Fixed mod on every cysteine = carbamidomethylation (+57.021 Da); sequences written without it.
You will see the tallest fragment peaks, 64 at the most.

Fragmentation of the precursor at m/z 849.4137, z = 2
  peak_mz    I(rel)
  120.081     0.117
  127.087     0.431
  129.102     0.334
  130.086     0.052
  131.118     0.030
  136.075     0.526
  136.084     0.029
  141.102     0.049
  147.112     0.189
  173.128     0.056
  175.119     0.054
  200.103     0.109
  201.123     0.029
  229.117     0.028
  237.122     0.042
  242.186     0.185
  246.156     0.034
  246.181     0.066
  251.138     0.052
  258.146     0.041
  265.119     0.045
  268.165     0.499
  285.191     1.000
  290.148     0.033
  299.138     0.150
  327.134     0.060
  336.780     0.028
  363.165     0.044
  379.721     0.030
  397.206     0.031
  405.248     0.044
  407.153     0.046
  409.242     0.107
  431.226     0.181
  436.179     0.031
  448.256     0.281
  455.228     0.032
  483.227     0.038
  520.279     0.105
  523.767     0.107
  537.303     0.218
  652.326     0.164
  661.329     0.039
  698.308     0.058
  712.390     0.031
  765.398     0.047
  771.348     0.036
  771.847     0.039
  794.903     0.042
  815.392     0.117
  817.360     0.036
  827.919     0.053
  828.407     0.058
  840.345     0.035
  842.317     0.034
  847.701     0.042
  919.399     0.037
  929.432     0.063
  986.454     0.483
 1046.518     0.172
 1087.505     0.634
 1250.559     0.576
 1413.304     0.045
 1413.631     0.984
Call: [Carbamyl]-LKYYTGNYDQYVK
Confidence: high
Theoretical neutral mass: 1696.8097 Da | Explained intensity: 75% | Backbone bonds with an ion: 11 of 12 | Protein's organism: Homo sapiens | Stretches of unproven order: L1-K2
Peak assignments:
ion	m/z
y1	147.112
y2	246.181
y3	409.242
y4	537.303
y5	652.326
y6	815.392
y7	929.432
y8	986.454
y9	1087.505
y10	1250.559
y11	1413.631
b2	285.191
b3	448.256
y1-17	130.086
y4-17	520.279
y11-18(2+)	698.308
b2-17	268.165
b3-17	431.226
a1	129.102
internal-YT-28	237.122
internal-YT	265.119
internal-YY-28	299.138
internal-YY	327.134
internal-YDQ	407.153
internal-YTGN	436.179
internal-KYY	455.228
Y immonium	136.075

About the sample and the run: Derived from Homo sapiens. Sample conditions: strain: LoVo. Digestion was done with trypsin. Fragmentation: HCD.